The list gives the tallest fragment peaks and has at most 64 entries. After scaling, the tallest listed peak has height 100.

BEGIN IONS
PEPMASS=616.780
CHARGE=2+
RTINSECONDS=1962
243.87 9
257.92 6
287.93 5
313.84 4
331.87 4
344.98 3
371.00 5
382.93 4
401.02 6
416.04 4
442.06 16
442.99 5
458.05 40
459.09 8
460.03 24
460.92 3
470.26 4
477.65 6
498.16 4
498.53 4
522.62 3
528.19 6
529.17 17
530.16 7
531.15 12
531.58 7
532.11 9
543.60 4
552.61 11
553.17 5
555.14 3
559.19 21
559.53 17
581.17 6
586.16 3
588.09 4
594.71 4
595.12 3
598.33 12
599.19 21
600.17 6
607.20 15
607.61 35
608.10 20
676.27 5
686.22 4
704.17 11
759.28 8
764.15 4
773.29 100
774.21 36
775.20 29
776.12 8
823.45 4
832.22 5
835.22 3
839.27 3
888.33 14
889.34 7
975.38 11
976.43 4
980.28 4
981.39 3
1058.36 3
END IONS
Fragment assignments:
| m/z | ion |
|---|---|
| 257.92 | b3 |
| 344.98 | b4 |
| 401.02 | y3 |
| 442.06 | b5-H2O |
| 458.05 | y4 |
| 459.09 | y4 M+1 |
| 460.03 | b5 |
| 460.92 | b5 M+1 |
| 529.17 | y5 |
| 530.16 | y5 M+1 |
| 552.61 | y10++ |
| 607.61 | precursor-H2O++ |
| 676.27 | y6 |
| 686.22 | b7-H2O |
| 704.17 | b7 |
| 773.29 | y7 |
| 774.21 | y7 M+1 |
| 832.22 | b9 |
| 888.33 | y8 |
| 889.34 | y8 M+1 |
| 975.38 | y9 |
| 976.43 | y9 M+1 |
| 1058.36 | b11 |
Interpretation: GAESDPFAGPER (prob. 99%)
Modifications: none; Elemental formula: C52H77N15O20; Calculated mass: 1231.5469 Da; Intensity explained: 56%; Residues whose order the peaks leave open: G1-A2, P10-E11

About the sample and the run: The sample analysed here came from Rhizobium cf. leguminosarum. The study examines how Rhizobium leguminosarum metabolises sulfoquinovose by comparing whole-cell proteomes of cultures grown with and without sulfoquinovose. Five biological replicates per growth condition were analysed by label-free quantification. Conditions of this sample: material: whole cell lysate; treatment: sulfoquinovose. Cleavage enzyme: trypsin. How were the spectra acquired? On LTQ Orbitrap Elite, using CID. Low-resolution MS/MS; allow 0.5 m/z on fragment masses.